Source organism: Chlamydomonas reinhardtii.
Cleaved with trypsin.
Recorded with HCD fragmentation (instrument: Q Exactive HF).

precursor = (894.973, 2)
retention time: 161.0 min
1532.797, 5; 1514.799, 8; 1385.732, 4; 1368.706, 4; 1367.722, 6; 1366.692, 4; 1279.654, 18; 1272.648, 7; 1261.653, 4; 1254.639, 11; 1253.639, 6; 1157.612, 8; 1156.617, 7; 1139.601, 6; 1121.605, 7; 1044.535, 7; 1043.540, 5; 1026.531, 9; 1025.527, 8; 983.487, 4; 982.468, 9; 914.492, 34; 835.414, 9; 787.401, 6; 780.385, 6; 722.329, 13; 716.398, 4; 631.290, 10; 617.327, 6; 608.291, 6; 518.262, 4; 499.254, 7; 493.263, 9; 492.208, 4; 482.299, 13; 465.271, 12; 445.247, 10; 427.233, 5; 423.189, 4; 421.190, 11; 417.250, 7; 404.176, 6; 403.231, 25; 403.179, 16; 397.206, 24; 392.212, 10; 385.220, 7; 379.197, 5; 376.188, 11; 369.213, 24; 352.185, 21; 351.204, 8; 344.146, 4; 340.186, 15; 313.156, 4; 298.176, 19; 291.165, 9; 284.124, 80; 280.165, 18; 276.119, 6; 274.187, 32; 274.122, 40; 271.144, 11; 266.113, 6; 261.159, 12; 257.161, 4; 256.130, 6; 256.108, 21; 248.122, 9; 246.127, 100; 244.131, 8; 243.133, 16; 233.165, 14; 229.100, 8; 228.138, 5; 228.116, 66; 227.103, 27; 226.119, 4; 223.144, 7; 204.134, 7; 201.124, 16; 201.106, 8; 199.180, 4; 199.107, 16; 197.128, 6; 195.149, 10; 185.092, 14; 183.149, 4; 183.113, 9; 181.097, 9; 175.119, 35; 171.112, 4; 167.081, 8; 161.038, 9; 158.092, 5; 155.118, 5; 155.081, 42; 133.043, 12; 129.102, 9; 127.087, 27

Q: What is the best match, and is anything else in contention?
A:
- GPELLPSIFLNDTTSGK - confident

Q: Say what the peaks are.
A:
a2	127.087
y1-H2O	129.102
b2	155.081
y2	204.134
a3	256.130
b3-H2O	266.113
int(LPS-H2O)	280.165
b3	284.124
y3	291.165
int(LPS)	298.176
int(PEL)	340.186
a4	369.213
b4-H2O	379.197
y4	392.212
b4	397.206
int(PSIF)	445.247
y5	493.263
y6	608.291
y7	722.329
y8	835.414
y9	982.468
y12-H2O	1261.653
y12	1279.654